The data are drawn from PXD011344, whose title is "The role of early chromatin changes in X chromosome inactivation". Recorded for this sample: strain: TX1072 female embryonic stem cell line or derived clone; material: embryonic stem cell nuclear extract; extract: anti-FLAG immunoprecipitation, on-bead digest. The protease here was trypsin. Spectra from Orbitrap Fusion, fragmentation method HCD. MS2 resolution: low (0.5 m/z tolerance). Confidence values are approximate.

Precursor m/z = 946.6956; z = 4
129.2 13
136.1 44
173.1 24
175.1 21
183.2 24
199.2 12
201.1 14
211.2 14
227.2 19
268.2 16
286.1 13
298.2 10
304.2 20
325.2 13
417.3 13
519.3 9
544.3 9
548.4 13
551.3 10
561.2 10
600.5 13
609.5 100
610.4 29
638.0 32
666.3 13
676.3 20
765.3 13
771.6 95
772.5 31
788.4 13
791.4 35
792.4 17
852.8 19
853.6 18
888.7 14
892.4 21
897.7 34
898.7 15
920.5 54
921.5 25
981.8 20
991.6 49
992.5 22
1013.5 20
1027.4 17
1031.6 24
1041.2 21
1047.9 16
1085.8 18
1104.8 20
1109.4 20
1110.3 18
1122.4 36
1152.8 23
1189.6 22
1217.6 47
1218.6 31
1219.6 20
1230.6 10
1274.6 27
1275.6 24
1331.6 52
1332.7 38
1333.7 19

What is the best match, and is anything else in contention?
SSEEQNLESLITFKEESQYPLGGPEAEDQMLER, 0.99

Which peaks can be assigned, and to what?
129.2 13 none
136.1 44 Y immonium
173.1 24 none
175.1 21 y(1) or b(2)
183.2 24 none
199.2 12 none
201.1 14 none
211.2 14 none
227.2 19 none
268.2 16 none
286.1 13 b(3)-H2O or y(2)-H2O
298.2 10 none
304.2 20 y(2) or b(3)
325.2 13 none
417.3 13 y(3)
519.3 9 none
544.3 9 b(5)-NH3
548.4 13 y(4)
551.3 10 none
561.2 10 b(5)
600.5 13 none
609.5 100 y(10)²⁺
610.4 29 none
638.0 32 y(11)²⁺
666.3 13 y(12)²⁺ or b(12)²⁺
676.3 20 y(5)
765.3 13 none
771.6 95 y(14)²⁺
772.5 31 none
788.4 13 b(7)
791.4 35 y(6)
792.4 17 y(6) M+1
852.8 19 none
853.6 18 none
888.7 14 none
892.4 21 none
897.7 34 none
898.7 15 none
920.5 54 y(7)
921.5 25 y(7) M+1
981.8 20 none
991.6 49 y(8)
992.5 22 y(8) M+1
1013.5 20 none
1027.4 17 none
1031.6 24 none
1041.2 21 none
1047.9 16 none
1085.8 18 none
1104.8 20 none
1109.4 20 none
1110.3 18 none
1122.4 36 b(19)²⁺
1152.8 23 none
1189.6 22 none
1217.6 47 y(10)
1218.6 31 y(10) M+1
1219.6 20 none
1230.6 10 b(11)
1274.6 27 y(11)
1275.6 24 y(11) M+1
1331.6 52 y(12) or b(12)
1332.7 38 none
1333.7 19 none

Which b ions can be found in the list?
b5, b7, b11 and b19.

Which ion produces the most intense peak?
m/z 609.5 = y(10)²⁺; the last 10 residues (PEAEDQMLER), charge 2+.